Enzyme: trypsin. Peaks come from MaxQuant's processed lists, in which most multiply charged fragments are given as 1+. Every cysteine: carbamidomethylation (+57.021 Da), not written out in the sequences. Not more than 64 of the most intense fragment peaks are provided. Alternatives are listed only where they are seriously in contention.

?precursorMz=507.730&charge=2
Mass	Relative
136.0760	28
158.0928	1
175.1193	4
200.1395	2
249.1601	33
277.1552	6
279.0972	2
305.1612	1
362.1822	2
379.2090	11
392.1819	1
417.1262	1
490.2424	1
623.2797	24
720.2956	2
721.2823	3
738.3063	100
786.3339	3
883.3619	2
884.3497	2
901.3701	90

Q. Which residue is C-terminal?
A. R = arginine.

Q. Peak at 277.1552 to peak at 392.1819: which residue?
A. Observed difference: 115.0267. Matching residue: aspartate (D). Residue mass: 115.0269.

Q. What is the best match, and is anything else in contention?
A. IYDDEGFR
Posterior probability: 99%

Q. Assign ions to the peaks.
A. 136.0760 [imm Y], 158.0928 [y1-NH3], 175.1193 [y1], 249.1601 [a2], 277.1552 [b2], 279.0972 [internal-YD], 305.1612 [y2-NH3], 362.1822 [y3-NH3], 379.2090 [y3], 392.1819 [b3], 417.1262 [internal-DDEG], 490.2424 [y4-H2O], 623.2797 [y5], 720.2956 [y6-H2O], 721.2823 [y6-NH3], 738.3063 [y6], 883.3619 [y7-H2O], 884.3497 [y7-NH3], 901.3701 [y7]

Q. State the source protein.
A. diphosphoinositol-polyphosphate diphosphatase (LOC118272520, A0A2H1VXY9, Spodoptera frugiperda), residues 11 to 18.

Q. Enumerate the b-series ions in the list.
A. b2 and b3.